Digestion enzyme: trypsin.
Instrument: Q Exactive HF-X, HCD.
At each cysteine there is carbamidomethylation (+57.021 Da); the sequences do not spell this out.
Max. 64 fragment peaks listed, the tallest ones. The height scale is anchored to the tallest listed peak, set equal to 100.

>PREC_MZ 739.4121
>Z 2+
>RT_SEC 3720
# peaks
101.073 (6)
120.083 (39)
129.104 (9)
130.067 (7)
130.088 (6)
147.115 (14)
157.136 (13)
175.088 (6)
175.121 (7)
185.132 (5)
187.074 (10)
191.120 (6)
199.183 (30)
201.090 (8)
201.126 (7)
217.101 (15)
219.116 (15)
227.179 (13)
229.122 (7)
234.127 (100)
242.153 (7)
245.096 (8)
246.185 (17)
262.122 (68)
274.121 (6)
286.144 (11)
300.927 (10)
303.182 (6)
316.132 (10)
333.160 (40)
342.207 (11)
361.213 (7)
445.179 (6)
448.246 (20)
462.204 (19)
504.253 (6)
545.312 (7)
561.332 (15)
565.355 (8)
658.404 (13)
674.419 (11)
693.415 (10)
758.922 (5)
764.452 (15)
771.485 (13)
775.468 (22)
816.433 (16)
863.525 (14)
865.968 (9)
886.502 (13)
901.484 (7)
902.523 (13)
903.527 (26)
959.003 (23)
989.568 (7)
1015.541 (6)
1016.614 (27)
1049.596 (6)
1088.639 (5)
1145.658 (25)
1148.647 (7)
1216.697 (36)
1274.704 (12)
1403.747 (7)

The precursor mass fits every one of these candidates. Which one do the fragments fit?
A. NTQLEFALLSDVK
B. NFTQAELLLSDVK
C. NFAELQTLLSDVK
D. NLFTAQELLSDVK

Answer: C, NFAELQTLLSDVK.

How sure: almost certain
Interpreted peaks:
234.127 a2
262.122 b2
333.160 b3
120.083 immonium F
1216.697 y11
199.183 internal-LL-CO
1016.614 y9
903.527 y8
1145.658 y10
775.468 y7
448.246 y4
462.204 b4
246.185 y2
561.332 y5
219.116 internal-FA
147.115 y1
886.502 y8-NH3
227.179 internal-LL
674.419 y6
316.132 b3-NH3
129.104 y1-H2O
245.096 b2-NH3
201.090 internal-AE
361.213 y3
242.153 internal-LQ
201.126 internal-LS
191.120 internal-FA-CO
101.073 immonium Q
445.179 b4-NH3
130.088 y1-NH3